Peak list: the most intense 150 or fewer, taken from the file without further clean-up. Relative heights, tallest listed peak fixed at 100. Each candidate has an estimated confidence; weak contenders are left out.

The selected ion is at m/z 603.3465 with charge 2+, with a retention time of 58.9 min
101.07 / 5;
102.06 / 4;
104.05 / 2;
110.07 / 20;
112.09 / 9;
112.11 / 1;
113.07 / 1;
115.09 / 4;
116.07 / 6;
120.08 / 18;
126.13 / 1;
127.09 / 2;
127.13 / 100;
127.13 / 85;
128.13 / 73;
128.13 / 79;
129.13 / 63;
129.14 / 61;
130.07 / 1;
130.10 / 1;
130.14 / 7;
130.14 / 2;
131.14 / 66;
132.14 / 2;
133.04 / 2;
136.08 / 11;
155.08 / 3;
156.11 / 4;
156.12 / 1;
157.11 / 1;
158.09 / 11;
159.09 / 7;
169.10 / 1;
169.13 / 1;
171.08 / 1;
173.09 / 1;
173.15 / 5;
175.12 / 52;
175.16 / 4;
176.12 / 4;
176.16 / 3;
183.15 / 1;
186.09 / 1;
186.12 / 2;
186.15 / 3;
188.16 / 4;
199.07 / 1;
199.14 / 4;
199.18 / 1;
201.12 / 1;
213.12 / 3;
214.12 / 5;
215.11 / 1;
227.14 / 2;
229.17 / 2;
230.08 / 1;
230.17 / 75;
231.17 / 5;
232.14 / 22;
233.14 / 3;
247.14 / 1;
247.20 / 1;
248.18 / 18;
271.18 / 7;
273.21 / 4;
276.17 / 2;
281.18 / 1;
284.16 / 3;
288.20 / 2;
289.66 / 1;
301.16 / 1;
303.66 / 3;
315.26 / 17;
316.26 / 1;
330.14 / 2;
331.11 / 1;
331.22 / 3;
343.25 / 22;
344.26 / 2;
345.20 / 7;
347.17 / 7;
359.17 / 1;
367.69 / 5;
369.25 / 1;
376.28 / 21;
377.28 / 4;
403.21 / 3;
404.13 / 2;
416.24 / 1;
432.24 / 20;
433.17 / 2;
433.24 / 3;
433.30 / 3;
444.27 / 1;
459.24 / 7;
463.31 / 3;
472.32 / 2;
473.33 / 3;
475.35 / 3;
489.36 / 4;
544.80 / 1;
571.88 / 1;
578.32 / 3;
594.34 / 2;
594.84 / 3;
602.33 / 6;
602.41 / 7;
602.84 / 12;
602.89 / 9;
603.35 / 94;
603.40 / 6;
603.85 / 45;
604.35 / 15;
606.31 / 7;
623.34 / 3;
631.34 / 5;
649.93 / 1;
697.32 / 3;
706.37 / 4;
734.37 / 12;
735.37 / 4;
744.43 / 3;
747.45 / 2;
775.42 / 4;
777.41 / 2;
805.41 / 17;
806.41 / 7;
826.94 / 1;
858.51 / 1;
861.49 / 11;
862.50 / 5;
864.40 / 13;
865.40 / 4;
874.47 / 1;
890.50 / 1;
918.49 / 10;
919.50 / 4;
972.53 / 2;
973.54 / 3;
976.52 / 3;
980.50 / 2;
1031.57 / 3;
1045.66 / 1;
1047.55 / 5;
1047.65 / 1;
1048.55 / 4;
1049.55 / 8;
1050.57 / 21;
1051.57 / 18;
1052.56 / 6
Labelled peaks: y(1) +R (175.12), y(2) +L (288.20), y(4) +AL (472.32), y(6) +FQ (747.45), y(7) +N (861.49), b(1) +[TMT6plex]-D (345.20), b(2) +N (459.24), b(3) +F (606.31), b(4) +Q (734.37), b(5) +A (805.41), b(6) +L (918.49), b(7) +L (1031.57), y(1)-H2O (157.11), y(1)-NH3 (158.09), y(2)-NH3 (271.18), a(3) (578.32), a(4) (706.37), a(5) (777.41), a(6) (890.50), parent-H2O^2+ (594.34), parent-NH3^2+ (594.84), parent^2+ (603.35), imm(Q) (101.07), imm(R-NH3) (112.09), imm(F) (120.08), whole tag (230.17), reporter (126.13), reporter (127.13), reporter (127.13), reporter (128.13), reporter (128.13), reporter (129.13), reporter (129.14), reporter (130.14), reporter (130.14), reporter (131.14), reporter M+1 (132.14), y(1) M+1 (176.12), whole tag M+1 (231.17), parent^2+ M+1 (603.85), parent^2+ M+2 (604.35), b(4) M+1 (735.37), b(5) M+1 (806.41), y(7) M+1 (862.50), b(6) M+1 (919.50)
First choice: [TMT6plex]-DNFQALLR
Match probability: 99%
Molecular formula: C51[13C]4H89N14[15N]O15; Intensity explained: 68%; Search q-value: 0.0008; Observed mass: 1204.678 Da; Stretches of unproven order: none

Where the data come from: Digestion was done with trypsin. For these measurements the instrument was Q Exactive and fragmentation was done by HCD.